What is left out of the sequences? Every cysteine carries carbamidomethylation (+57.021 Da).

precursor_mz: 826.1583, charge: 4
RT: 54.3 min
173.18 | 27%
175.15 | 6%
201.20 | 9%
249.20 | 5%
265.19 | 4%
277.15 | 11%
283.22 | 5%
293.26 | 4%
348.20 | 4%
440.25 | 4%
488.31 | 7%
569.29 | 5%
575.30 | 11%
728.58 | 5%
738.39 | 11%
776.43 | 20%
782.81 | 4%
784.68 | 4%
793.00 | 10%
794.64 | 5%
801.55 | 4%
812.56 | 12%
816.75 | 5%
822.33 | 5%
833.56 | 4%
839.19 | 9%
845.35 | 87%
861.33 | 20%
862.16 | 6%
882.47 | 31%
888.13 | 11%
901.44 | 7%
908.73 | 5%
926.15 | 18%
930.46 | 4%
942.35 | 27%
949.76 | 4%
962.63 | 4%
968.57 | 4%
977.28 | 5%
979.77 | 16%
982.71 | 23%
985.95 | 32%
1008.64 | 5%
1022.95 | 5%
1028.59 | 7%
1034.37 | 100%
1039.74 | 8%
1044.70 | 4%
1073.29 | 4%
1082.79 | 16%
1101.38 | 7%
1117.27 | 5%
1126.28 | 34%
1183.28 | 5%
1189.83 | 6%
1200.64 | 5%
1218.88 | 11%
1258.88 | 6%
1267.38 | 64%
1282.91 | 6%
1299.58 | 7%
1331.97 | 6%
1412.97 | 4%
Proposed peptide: SIFEYEPGKSSILEHERPTSLYYSPTDR - near certain, 99%
PTMs: none | Formula: C148H221N37O49 | Calculated monoisotopic mass: 3300.5939 Da | Backbone bonds with an ion: 17 of 27 | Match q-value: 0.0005 | Order taken from the database: S1-I2, E4-Y5, G8-K9, S11-I12, E16-R17, P18-L21, P25-D27
Fragment annotation: 1034.37 [b(9)-17 or y(26)^3+], 845.35 [y(22)^3+], 1267.38 [y(22)^2+], 1126.28 [y(19)^2+], 985.95 [y(25)^3+], 173.18 [a(2)], 982.71 [y(16)^2+], 861.33 [y(14)^2+], 926.15 [y(15)^2+], 979.77 [y(25)-18^3+], 1082.79 [y(18)^2+], 738.39 [y(6)], 1218.88 [y(21)^2+], 888.13 [y(23)^3+], 575.30 [y(5)], 793.00 [y(13)^2+], 201.20 [b(2)], 1299.58 [y(11)], 901.44 [y(7)], 488.31 [y(4)], 1282.91 [b(22)^2+], 175.15 [y(1)], 1331.97 [y(23)^2+], 348.20 [b(3)]

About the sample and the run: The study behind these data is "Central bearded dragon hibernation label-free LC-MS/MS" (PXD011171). The biological material was derived from Pogona vitticeps. Proteolysis: trypsin. Source instrument: Orbitrap Fusion Lumos. MS2 resolution: low (0.5 m/z tolerance).